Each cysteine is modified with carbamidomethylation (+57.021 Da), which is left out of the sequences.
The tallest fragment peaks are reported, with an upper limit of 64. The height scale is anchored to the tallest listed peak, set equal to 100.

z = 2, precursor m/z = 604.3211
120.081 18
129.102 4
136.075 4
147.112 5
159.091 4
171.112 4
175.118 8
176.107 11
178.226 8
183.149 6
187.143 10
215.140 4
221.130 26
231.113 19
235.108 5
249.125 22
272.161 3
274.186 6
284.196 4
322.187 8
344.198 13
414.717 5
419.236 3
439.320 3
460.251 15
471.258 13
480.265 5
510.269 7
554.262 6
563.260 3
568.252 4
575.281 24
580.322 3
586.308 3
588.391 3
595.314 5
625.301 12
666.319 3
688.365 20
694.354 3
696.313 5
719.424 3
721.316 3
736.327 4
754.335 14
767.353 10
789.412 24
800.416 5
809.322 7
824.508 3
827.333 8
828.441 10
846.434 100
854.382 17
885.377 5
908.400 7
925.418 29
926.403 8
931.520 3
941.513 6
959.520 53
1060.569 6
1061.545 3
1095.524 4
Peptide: FTIGTIDGEVR - 0.99
Elemental formula: C53H86N14O18
Matched intensity: 62%
Bond coverage: 9 of 10
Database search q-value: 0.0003
Measured neutral mass: 1206.628 Da
Residues whose order the peaks leave open: G8-E9
Peak assignments: 846.434 y8, 959.520 y9, 221.130 a2, 789.412 y7, 575.281 y5, 249.125 b2, 688.365 y6, 231.113 b2-H2O, 120.081 imm F, 460.251 y4, 471.258 y9-H2O++, 344.198 b3-H2O, 187.143 TI-CO internal, 175.118 y1, 1060.569 y10, 941.513 y9-H2O, 274.186 y2, 414.717 y8-H2O++, 595.314 p-H2O++, 480.265 y9++, 215.140 TI internal, 171.112 IG internal, 419.236 b4, 272.161 TIG internal

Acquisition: The proteins were cleaved with trypsin. Note that the data were acquired on Orbitrap Fusion Lumos with HCD fragmentation.